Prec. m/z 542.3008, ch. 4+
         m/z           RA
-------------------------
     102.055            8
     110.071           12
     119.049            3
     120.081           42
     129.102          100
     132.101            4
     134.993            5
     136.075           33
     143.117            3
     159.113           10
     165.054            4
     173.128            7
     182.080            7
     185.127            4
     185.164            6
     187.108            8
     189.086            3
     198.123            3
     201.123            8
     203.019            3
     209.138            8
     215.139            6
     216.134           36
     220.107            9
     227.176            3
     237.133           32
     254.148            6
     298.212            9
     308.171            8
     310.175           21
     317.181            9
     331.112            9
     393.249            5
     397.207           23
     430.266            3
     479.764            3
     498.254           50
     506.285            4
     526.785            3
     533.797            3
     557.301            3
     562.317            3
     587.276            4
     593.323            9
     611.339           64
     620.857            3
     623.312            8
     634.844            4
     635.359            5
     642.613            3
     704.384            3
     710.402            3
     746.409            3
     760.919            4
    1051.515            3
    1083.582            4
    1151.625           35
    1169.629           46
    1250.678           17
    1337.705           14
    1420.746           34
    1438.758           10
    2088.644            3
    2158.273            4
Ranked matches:
* VHASLDKFLASVSTVLTSKY	50%
* VHASLDKFIASVSTVLTSKY	50%
I/L variants: identical fragment masses.
Fragment assignments (top candidate): 182.080 [y1] | 310.175 [y2] | 397.207 [y3] | 498.254 [y4] | 611.339 [y5] | 710.402 [y6] | 237.133 [b2] | 308.171 [b3] | 623.312 [b6] | 506.285 [b9++] | 1169.629 [b11] | 634.844 [b12++] | 593.323 [y5-H2O] | 1151.625 [b11-H2O] | 1250.678 [b12-H2O] | 1337.705 [b13-H2O] | 1438.758 [b14-H2O] | 209.138 [a2] | 1083.582 [precursor++] | 159.113 [SV-CO internal] | 173.128 [SL-CO internal] | 185.127 [LA internal] | 187.108 [SV internal] | 189.086 [ST internal] | 198.123 [SK-H2O internal] | 201.123 [SL internal] | 215.139 [LT internal] | 216.134 [SK internal] | 317.181 [TSK internal] | 430.266 [LTSK internal] | 110.071 [H immonium] | 120.081 [F immonium] | 136.075 [Y immonium]

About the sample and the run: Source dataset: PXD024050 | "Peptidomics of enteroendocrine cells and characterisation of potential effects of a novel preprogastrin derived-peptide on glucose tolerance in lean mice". The origin of the sample is Mus musculus. Protease treatment was omitted before the peptides were measured. Note that the instrument was Q Exactive.